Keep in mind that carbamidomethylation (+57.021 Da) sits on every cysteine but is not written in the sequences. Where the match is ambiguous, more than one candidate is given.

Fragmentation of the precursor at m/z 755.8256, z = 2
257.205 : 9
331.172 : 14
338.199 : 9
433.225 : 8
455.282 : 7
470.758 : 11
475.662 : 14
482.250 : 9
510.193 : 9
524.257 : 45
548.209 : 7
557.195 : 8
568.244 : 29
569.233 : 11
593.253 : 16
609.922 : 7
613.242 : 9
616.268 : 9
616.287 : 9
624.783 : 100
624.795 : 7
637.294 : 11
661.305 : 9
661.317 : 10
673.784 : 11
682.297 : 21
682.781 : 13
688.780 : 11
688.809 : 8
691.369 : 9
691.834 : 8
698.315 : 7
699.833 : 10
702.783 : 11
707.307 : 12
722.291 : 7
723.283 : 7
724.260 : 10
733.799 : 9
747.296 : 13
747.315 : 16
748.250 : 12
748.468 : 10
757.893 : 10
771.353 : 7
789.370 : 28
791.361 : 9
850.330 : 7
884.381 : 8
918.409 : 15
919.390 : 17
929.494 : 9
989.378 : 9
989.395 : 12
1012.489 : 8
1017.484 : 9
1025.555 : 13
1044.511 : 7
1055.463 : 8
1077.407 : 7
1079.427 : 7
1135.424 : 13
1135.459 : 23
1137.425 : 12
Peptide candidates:
#1 FDIGCEQHGEYR (99%)
Formula: C64H91N19O22S | Share of listed intensity explained: 42% | Species: Mus musculus | Specificity: one end was not made by the enzyme
Fragment assignments:
| m/z | ion |
|---|---|
| 524.257 | y4 |
| 661.305 | y5 +H |
| 789.370 | y6 +Q |
| 918.409 | y7 +E |
| 1135.459 | y9 +GC |
| 568.244 | y9 2+ |
| 624.783 | y10 2+ +I |
| 682.297 | y11 2+ +D |
| 593.253 | b5 |
| 722.291 | b6 +E |
| 850.330 | b7 +Q |
| 771.353 | y6-H2O |
| 616.268 | y10-NH3 2+ |
| 673.784 | y11-NH3 2+ |
| 747.315 | precursor-NH3 2+ |

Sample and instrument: This sample is of Mus musculus origin. Conditions of this sample: method: nanoLC-MS/MS, timsTOF Pro. Cleaved with trypsin.